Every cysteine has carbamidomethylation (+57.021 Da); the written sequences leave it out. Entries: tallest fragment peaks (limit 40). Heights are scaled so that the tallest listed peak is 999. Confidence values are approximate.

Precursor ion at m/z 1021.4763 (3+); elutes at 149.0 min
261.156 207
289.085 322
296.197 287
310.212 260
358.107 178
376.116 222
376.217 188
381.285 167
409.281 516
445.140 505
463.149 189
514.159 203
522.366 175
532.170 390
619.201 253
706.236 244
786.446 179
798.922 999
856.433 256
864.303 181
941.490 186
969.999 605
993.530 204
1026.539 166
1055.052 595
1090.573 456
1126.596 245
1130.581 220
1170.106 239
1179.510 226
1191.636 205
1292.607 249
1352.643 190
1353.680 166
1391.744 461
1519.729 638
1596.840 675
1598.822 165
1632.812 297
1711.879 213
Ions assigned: [(376.217, "y3 +TQK"), (993.530, "y8"), (1130.581, "y9 +H"), (1596.840, "y13"), (798.922, "y13^2"), (1711.879, "y14 +D"), (856.433, "y14^2"), (941.490, "y16^2 +AV"), (969.999, "y17^2 +G"), (1026.539, "y18^2 +L"), (1055.052, "y19^2 +G"), (1090.573, "y20^2 +A")]
Proposed sequence: [Carbamyl]-MDSSSSSSAAGLGAVDPQLQHFIEVETQK
Match confidence: high
Mods: carbamylation on the N-terminus
Precursor error: -7.4 ppm
Bonds covered: 10 of 28
Organism: Homo sapiens
Order not shown by the fragments: M1-A9, A14-V15, P17-Q20, F22-E26, T27-K29

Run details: The sample under study is from Homo sapiens. Experimental condition: run type: fraction series; material: cell lysate tryptic digest; method: 2D SCX-RP UHPLC-MS/MS, long gradients; fraction: SCX 20 mM salt step. Digestion: trypsin. Ion dissociation was performed by HCD.